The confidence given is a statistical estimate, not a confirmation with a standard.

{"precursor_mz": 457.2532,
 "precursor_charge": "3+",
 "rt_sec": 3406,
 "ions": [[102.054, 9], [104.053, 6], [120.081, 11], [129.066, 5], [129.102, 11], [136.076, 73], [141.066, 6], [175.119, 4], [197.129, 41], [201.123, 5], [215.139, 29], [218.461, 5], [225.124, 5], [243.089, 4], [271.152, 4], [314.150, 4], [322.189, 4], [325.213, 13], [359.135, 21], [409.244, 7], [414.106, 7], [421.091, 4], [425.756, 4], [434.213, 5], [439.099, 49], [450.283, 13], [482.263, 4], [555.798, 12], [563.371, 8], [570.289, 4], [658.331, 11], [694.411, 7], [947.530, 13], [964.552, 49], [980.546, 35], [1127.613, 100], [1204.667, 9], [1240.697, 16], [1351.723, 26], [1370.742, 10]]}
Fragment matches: 322.189 (y2); 450.283 (y3); 563.371 (y4); 694.411 (y5); 425.756 (y6^2); 964.552 (y7); 1127.613 (y8); 1240.697 (y9); 1204.667 (b9); 947.530 (y7-17); 555.798 (y8-17^2); 225.124 (b2-18); 658.331 (b5-18); 102.054 (a1); 215.139 (a2); 271.152 (int. NR); 434.213 (int. YNR); 104.053 (immonium M); 120.081 (immonium F); 136.076 (immonium Y)
ID: ELYNRMLKRF, firm
Modified residues: none
Chemical formula: C62H100N18O15S
Calculated monoisotopic mass: 1368.7336 Da
Error: +3.0 ppm
Intensity explained: 59%
Protein: Protein RRP5 homolog (PDCD11, Q14690)
Residues whose order the peaks leave open: none

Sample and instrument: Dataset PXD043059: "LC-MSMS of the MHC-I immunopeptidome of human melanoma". Sample source (organism): Homo sapiens. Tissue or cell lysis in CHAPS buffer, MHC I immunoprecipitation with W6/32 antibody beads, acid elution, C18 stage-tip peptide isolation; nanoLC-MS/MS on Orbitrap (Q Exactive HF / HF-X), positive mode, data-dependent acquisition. The sample: extract: MHC class I immunoprecipitated peptides. The peptides were analyzed without enzymatic digestion.